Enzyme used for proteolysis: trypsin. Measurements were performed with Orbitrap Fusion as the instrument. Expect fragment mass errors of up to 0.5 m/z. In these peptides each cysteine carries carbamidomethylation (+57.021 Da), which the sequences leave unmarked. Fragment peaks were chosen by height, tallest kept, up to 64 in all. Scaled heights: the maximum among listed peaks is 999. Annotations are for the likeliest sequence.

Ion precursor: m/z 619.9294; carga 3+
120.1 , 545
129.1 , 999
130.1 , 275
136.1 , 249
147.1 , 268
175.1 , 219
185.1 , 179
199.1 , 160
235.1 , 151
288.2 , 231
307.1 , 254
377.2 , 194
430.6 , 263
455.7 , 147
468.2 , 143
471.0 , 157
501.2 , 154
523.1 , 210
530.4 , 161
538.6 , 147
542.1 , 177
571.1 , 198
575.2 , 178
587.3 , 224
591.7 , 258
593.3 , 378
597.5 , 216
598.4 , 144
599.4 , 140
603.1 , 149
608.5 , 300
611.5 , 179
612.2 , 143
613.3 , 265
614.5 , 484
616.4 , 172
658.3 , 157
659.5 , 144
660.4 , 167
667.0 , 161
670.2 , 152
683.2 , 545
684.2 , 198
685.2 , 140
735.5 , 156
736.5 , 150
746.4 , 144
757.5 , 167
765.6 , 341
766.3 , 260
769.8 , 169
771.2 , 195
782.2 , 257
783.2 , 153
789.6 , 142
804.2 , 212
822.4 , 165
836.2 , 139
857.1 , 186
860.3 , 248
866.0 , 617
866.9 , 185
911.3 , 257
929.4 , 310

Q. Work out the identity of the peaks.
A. 147.1 is y1; 307.1 is y2; 523.1 is y4; 683.2 is y5; 782.2 is y6; 929.4 is y7; 468.2 is b4; 538.6 is b10++; 129.1 is y1-H2O; 120.1 is imm. F; 684.2 is y5 iso1; 783.2 is y6 iso1

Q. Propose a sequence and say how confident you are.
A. THTQTSDASFVCSECK, 99%

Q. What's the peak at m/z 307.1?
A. Peak m/z 307.1 -> y2: the last 2 residues (CK), charge 1+.

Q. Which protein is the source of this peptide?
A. Zinc finger protein pita (pita, Q95RQ8, Drosophila melanogaster), residues 475 to 490.

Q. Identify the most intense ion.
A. You are looking at y1-H2O at m/z 129.1, which corresponds to the last residue (K), charge 1+ after loss of water.